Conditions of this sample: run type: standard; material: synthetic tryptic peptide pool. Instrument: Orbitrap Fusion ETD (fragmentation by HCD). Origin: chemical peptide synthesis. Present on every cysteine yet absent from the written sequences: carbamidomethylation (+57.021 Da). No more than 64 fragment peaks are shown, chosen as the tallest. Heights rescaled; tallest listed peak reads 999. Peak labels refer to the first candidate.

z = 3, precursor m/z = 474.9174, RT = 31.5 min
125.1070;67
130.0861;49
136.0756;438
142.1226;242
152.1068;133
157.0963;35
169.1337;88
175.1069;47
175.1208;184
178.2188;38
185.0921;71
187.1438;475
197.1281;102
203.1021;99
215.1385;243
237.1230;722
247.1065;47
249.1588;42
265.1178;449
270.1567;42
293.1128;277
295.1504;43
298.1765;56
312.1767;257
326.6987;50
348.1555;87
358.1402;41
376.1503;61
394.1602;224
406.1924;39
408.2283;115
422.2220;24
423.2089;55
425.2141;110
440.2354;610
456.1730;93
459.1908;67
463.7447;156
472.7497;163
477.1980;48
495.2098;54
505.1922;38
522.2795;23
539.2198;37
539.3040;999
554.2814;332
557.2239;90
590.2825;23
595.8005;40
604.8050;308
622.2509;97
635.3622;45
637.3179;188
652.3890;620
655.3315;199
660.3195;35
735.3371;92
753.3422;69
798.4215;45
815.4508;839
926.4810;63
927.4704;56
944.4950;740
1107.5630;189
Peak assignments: 175.1208 (y1+ +R); 312.1767 (y2+ +H); 440.2354 (y3+ +Q); 539.3040 (y4+ +V); 270.1567 (y4++); 652.3890 (y5+ +I); 326.6987 (y5++); 815.4508 (y6+ +Y); 408.2283 (y6++); 944.4950 (y7+ +E); 472.7497 (y7++); 1107.5630 (y8+ +Y); 554.2814 (y8++); 604.8050 (y9++ +T); 655.3315 (y10++ +T); 215.1385 (b2+ +LT); 295.1504 (y2-NH3+); 422.2220 (y3-H2O+); 423.2089 (y3-NH3+); 522.2795 (y4-NH3+); 635.3622 (y5-NH3+); 798.4215 (y6-NH3+); 926.4810 (y7-H2O+); 927.4704 (y7-NH3+); 463.7447 (y7-H2O++); 595.8005 (y9-H2O++); 197.1281 (b2-H2O+); 298.1765 (b3-H2O+); 590.2825 (b5-H2O+); 753.3422 (b6-H2O+); 187.1438 (a2+); 175.1069 (internal TT-CO); 185.0921 (internal TT-H2O); 203.1021 (internal TT); 237.1230 (internal TY-CO); 247.1065 (internal TY-H2O); 265.1178 (internal TY); 293.1128 (internal YE); 376.1503 (internal TYE-H2O); 394.1602 (internal TYE); 406.1924 (internal EYI); 456.1730 (internal YEY); 495.2098 (internal TTYE); 557.2239 (internal TYEY); 136.0756 (immonium Y)
Candidate: LTTYEYIVQHR
Match probability: 0.99
Chemical formula: C65H99N17O19
Monoisotopic mass: 1421.7303 Da
Error: +0.0 ppm
Explained intensity: 87%
Measured neutral mass: 1421.730 Da
Order not fixed by the main ion series: none